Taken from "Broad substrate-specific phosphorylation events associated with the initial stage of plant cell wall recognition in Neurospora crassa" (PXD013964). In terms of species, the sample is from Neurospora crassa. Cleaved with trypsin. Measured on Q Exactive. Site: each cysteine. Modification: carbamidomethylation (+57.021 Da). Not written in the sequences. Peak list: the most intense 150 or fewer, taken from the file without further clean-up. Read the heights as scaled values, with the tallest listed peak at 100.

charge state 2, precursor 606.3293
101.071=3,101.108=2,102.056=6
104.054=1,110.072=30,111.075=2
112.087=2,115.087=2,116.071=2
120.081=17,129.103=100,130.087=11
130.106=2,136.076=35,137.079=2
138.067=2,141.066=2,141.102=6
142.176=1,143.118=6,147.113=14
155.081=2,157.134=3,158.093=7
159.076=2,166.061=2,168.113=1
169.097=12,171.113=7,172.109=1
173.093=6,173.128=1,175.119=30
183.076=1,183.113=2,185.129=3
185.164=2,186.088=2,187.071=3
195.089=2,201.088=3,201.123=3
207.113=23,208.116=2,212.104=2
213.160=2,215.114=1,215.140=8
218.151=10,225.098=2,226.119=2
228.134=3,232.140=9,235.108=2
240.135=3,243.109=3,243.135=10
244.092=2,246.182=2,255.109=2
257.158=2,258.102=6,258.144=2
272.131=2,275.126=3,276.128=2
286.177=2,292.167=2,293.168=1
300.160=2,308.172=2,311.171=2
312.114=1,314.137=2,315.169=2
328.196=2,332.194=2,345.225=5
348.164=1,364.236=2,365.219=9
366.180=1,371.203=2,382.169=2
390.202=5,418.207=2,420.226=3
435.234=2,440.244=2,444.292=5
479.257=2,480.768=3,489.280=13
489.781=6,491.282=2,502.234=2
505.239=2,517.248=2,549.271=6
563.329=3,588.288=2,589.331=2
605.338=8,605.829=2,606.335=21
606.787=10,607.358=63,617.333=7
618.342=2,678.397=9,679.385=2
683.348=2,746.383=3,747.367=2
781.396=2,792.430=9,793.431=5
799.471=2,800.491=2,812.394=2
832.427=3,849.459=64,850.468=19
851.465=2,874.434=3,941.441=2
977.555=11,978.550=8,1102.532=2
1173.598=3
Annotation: 175.119 (y1 +R) | 232.140 (y2 +G) | 345.225 (y3 +L) | 444.292 (y4 +V) | 678.397 (y6 +AY) | 792.430 (y7 +N) | 849.459 (y8 +G) | 977.555 (y9 +K) | 489.280 (y9^2) | 235.108 (b2 +AY) | 420.226 (b4 +KG) | 158.093 (y1-NH3) | 215.114 (y2-NH3) | 328.196 (y3-NH3) | 832.427 (y8-NH3) | 480.768 (y9-NH3^2) | 207.113 (a2) | 606.335 (prec^2) | 243.109 (int. GNA) | 371.203 (int. KGNA) | 101.108 (imm. K) | 112.087 (imm. R-NH3) | 136.076 (imm. Y) | 137.079 (imm. Y 13C) | 208.116 (a2 13C) | 489.781 (y9^2 13C) | 793.431 (y7 13C) | 850.468 (y8 13C) | 851.465 (y8 13C2) | 978.550 (y9 13C)
Top hit: AYKGNAYVLGR, high, 99%
PTMs: none
Calculated mass: 1210.6459 Da
Bond coverage: 8 of 10
Species: Neurospora crassa
Specificity: one end was not made by the enzyme
Residues the ladder does not order: A1-Y2, A6-Y7